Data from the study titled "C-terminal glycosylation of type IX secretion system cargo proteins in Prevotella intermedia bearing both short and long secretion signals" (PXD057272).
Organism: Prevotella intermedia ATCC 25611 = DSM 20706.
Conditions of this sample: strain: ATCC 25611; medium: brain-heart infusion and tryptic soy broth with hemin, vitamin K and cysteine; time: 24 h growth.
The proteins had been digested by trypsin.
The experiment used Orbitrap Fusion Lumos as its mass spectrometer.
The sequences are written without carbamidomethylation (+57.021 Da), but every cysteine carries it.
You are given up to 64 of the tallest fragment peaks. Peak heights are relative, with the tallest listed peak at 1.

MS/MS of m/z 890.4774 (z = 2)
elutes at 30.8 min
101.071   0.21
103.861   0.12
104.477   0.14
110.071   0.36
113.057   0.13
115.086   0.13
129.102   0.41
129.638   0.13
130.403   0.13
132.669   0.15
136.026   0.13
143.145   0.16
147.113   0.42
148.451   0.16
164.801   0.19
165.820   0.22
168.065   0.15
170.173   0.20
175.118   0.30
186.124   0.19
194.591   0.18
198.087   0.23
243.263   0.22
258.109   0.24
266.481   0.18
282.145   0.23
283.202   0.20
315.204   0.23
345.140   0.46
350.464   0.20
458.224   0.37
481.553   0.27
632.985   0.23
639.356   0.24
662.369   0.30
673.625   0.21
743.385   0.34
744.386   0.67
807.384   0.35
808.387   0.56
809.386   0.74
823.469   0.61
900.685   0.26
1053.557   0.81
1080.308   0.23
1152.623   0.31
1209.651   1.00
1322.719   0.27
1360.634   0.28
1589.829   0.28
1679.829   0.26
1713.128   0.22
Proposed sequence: ISQELGVTEGKLQSYK [high]
Mods: none | Elemental formula: C78H130N20O27 | Calculated monoisotopic mass: 1778.9414 Da | Error: -0.7 ppm | Backbone bonds with an ion: 6 of 15 | Residues whose order the peaks leave open: I1-E4, T8-E9, G10-Y15
Peak identities:
147.113,y(1)
823.469,y(7)
1053.557,y(9)
1152.623,y(10)
1209.651,y(11)
1322.719,y(12)
458.224,b(4)
129.102,y(1)-H2O
345.140,internal SQE
101.071,immonium Q